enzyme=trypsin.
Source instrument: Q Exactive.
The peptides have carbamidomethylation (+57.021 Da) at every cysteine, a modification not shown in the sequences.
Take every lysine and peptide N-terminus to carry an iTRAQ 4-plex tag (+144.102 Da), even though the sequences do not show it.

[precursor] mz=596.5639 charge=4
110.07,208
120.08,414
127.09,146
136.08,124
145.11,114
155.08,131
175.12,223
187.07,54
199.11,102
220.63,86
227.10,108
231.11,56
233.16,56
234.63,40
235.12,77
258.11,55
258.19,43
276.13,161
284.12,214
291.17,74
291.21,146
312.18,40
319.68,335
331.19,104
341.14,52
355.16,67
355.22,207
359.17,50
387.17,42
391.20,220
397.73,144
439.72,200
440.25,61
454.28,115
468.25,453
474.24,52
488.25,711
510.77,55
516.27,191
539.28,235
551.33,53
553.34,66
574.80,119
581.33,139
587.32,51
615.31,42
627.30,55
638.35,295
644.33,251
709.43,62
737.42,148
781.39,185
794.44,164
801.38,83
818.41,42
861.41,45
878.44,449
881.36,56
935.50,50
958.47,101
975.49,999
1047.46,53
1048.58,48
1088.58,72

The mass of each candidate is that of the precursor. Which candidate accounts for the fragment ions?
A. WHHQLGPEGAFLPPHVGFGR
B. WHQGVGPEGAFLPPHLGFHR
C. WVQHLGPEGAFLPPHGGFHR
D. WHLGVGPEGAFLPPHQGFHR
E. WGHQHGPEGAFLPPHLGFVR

Candidate D, WHLGVGPEGAFLPPHQGFHR. Count the b and y ions that match: 4 for A, 6 for B, 5 for C, 24 for D and 2 for E.

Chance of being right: 0.99
Ions assigned:
975.49 → y8
488.25 → y8++
468.25 → b2
878.44 → y7
120.08 → imm(F)
319.68 → b4++
638.35 → b4
644.33 → y5
539.28 → b9++
175.12 → y1
391.20 → y6++
284.12 → int(GPE)
110.07 → imm(H)
439.72 → y7++
516.27 → y4
781.39 → y6
794.44 → b6
276.13 → int(GAF)
737.42 → b5
127.09 → int(GP-CO)
397.73 → b6++
581.33 → b3
155.08 → int(GP)
574.80 → b10++
145.11 → whole tag
227.10 → int(PE)
331.19 → b1
199.11 → int(PE-CO)
958.47 → y8-NH3
235.12 → int(PH)
291.17 → b3++
1088.58 → y9
355.16 → int(PEGA)
553.34 → a3
709.43 → a5
440.25 → a2
258.11 → int(EGA)
627.30 → y5-NH3
510.77 → b8++
187.07 → int(EG)
341.14 → int(GPEG)
861.41 → y7-NH3
615.31 → int(PEGAFL)
234.63 → b2++
312.18 → y2